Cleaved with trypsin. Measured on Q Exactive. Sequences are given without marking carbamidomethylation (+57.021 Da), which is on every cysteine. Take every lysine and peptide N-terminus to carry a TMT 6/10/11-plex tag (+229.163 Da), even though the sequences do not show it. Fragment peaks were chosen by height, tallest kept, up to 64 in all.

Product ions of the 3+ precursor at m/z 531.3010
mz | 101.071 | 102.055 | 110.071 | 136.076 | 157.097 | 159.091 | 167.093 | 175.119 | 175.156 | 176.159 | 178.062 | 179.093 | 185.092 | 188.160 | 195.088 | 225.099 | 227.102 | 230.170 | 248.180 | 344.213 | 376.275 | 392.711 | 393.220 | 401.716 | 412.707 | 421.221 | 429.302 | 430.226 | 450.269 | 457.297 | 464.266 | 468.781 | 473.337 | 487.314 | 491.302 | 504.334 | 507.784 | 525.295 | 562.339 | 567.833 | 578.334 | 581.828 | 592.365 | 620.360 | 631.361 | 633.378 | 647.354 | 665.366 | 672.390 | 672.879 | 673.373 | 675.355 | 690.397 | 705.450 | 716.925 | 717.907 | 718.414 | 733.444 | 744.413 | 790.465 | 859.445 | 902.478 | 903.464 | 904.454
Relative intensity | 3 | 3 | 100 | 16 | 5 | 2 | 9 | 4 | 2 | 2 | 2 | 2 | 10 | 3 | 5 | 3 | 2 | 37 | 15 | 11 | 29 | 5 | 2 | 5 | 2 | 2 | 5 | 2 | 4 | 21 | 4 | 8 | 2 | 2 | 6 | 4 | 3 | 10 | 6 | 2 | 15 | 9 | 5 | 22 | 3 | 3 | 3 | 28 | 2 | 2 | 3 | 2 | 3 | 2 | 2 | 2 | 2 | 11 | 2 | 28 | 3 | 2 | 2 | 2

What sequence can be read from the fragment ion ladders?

Neutral mass 1590.881 Da (precursor m/z 531.3010, 3+).

From a start of water plus a proton (19.018), the y ions read from the C-terminal end:
y1 376.275: +357.257 = K(+229.16)
y2 491.302: +115.027 = D
y3 578.334: +87.032 = S
y4 665.366: +87.032 = S
y6 859.445: +194.079 = a gap consistent with G + H
Remaining mass between the last y ion and MH+: 732.44 = residues not identified by this step

b series | from N-terminus | start H+ (1.007):
b1 344.213: +343.206 = N with the terminal +229.16
b2 457.297: +113.084 = L/I
b3 620.360: +163.063 = Y
b4 733.444: +113.084 = L/I
b5 790.465: +57.021 = G

Joining the ladders at b 790.465 and y 665.366: 137.06 = H

This spectrum was matched to NLYLGHSSDK, which has a computed mass of 1590.877 Da. The ladders do not distinguish L from I.

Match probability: 0.99
Matched peaks: H immonium at 110.07, Y immonium at 136.08, GH-CO internal at 167.09, GH internal at 195.09, HS internal at 225.10, cleaved tag at 230.17, b1 at 344.21, y1 at 376.28, y5-H2O^2 at 392.71, y5^2 at 401.72, y6-H2O^2 at 421.22, a2 at 429.30, y6^2 at 430.23, b2 at 457.30, b6^2 at 464.27, y2 at 491.30, b7^2 at 507.78, parent-H2O^3 at 525.30, y3 at 578.33, a3 at 592.37, b3 at 620.36, y4-H2O at 647.35, y4 at 665.37, a4 at 705.45, b4 at 733.44, b5 at 790.47, y6 at 859.45